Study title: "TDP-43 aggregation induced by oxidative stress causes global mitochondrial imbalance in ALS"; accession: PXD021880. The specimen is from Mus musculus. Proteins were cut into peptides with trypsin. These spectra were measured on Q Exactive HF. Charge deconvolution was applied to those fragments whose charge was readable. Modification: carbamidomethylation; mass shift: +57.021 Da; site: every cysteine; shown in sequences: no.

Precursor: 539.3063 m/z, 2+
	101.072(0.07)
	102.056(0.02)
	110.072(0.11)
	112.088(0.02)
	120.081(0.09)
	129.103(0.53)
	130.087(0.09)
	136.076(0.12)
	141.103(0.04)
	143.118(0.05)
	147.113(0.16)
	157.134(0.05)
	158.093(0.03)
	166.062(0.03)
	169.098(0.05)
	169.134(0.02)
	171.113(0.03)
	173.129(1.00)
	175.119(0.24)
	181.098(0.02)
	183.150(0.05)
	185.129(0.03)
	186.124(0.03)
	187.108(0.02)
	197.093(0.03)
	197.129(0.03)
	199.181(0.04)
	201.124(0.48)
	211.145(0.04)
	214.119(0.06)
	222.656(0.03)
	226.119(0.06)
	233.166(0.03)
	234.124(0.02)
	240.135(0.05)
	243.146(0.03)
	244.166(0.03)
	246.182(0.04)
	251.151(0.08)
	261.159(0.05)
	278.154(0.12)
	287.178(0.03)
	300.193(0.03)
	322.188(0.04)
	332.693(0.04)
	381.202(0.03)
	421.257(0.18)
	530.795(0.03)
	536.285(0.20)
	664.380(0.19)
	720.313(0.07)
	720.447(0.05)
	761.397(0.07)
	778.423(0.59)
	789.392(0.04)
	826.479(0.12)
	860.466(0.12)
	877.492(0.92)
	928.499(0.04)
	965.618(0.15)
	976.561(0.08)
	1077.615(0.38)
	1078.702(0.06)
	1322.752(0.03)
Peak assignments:
- a2, 173.13
- y7, 877.49
- y6, 778.42
- b2, 201.12
- precursor, 1077.62
- y1, 175.12
- y4, 536.29
- y5, 664.38
- y3, 421.26
- y7-NH3, 860.47
- immonium F, 120.08
- y8, 976.56
- y6-NH3, 761.40
- VN internal, 214.12
- y2, 322.19
- y5(2+), 332.69
- VN-CO internal, 186.12
- precursor-NH3(2+), 530.80
- y6-NH3(2+), 381.20
- NK internal, 243.15
- b3, 300.19
- y1-NH3, 158.09
- immonium R-NH3, 112.09
Likeliest peptide: TVVNKDVFR
P(correct): 99%
Mods: none
Calculated mass: 1076.5978 Da
Precursor mass error: +0.2 ppm
Intensity explained: 64%
From protein: Large ribosomal subunit protein eL27 (Rpl27, P61358)
Location: 94-102
Precursor neutral mass: 1076.598 Da